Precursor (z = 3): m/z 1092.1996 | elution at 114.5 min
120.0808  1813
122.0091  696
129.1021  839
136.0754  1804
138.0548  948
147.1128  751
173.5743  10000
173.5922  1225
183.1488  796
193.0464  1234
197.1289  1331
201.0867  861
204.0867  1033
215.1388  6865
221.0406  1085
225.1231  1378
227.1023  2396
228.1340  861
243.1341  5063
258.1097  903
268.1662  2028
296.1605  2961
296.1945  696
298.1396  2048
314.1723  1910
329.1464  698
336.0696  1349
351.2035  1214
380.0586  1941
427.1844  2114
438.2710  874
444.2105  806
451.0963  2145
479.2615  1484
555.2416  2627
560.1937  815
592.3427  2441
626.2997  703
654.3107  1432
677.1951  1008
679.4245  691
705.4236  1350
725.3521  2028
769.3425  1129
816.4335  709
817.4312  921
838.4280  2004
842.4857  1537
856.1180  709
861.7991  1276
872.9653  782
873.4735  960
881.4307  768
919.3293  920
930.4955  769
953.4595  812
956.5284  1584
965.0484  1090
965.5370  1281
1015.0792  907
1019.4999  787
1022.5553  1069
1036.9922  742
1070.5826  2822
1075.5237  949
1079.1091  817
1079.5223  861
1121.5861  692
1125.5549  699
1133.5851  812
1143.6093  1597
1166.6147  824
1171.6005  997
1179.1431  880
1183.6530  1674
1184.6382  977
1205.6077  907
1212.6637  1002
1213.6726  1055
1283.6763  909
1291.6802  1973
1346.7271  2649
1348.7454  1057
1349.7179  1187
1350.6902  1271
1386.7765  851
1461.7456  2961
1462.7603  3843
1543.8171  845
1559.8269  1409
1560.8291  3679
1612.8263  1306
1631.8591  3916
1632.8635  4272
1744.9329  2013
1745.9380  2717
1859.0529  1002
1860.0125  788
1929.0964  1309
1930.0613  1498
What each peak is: 147.1128 is y1; 351.2035 is y3; 479.2615 is y4; 592.3427 is y5; 705.4236 is y6; 842.4857 is y7; 956.5284 is y8; 1070.5826 is y9; 1183.6530 is y10; 1346.7271 is y11; 1461.7456 is y12; 1560.8291 is y13; 1631.8591 is y14; 816.4335 is y14++; 1744.9329 is y15; 872.9653 is y15++; 1929.0964 is y17; 965.0484 is y17++; 1291.6802 is y23++; 243.1341 is b2; 314.1723 is b3; 919.3293 is b8; 129.1021 is y1-H2O; 1166.6147 is y10-NH3; 1543.8171 is y13-NH3; 225.1231 is b2-H2O; 296.1605 is b3-H2O; 560.1937 is b5-H2O; 215.1388 is a2; 298.1396 is internal PEA; 329.1464 is internal AEQ; 336.0696 is internal AC[Methylthio]D; 380.0586 is internal C[Methylthio]DD; 427.1844 is internal PEAE; 451.0963 is internal AC[Methylthio]DD; 555.2416 is internal PEAEQ; 654.3107 is internal PEAEQV; 120.0808 is immonium F; 136.0754 is immonium Y; 873.4735 is y15++ isotope; 1462.7603 is y12 isotope; 1632.8635 is y14 isotope; 1745.9380 is y15 isotope
Call: ELAC[Methylthio]DDPEAEQVALLAVDYLNNHLLQGFK
Match confidence: 99%
Mods: methylthio (MMTS) blocking on C4
Chemical formula: C144H224N36O47S2
Error: +2.6 ppm
Share of listed intensity explained: 56%
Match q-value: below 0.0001
Species: Mus musculus
Measured neutral mass: 3273.577 Da
Residues whose order the peaks leave open: E1-L2, C4-D6, P7-E8, A9-V12, A13-L14, G27-F28

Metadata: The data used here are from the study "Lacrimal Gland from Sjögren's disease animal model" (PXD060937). Source organism: Mus musculus. Enzyme used for proteolysis: trypsin. Note that the data were acquired on Orbitrap Fusion ETD with HCD fragmentation.